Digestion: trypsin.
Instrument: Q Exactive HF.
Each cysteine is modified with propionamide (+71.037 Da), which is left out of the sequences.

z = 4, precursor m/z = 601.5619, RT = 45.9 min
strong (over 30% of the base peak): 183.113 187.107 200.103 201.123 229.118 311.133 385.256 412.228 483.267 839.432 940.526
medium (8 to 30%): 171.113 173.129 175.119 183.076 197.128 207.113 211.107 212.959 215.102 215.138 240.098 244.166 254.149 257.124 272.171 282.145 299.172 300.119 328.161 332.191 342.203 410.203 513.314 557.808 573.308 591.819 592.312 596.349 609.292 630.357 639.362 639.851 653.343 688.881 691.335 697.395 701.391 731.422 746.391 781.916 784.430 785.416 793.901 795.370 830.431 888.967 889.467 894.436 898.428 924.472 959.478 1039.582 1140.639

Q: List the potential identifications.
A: EVAQQAVDADVHTVGVSTLAAGHK
Posterior probability: 99%

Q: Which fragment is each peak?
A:
171.113	internal VA
187.107	internal VS
197.128	internal TL-H2O
200.103	internal AQ
201.123	a(2)
211.107	b(2)-H2O
215.102	internal VD
215.138	internal TL
229.118	b(2)
257.124	internal QQ
282.145	b(3)-H2O
299.172	internal VAQ
328.161	internal AQQ
410.203	b(4)-H2O
412.228	y(4)
483.267	y(5)
596.349	y(6)
609.292	b(6)-H2O
630.357	y(13)-H2O++
639.362	y(13)++
688.881	y(14)++
697.395	y(7)
746.391	y(15)++
781.916	y(16)++
784.430	y(8)
830.431	y(17)-H2O++
839.432	y(17)++
888.967	y(18)++
889.467	y(18)++ 13C
894.436	b(9)-H2O
924.472	y(19)++
940.526	y(10)
1039.582	y(11)
1140.639	y(12)

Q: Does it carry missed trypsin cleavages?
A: No missed sites.

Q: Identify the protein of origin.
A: Methylmalonyl-CoA mutase, mitochondrial (MMUT, Q9GK13), residues 656 to 679.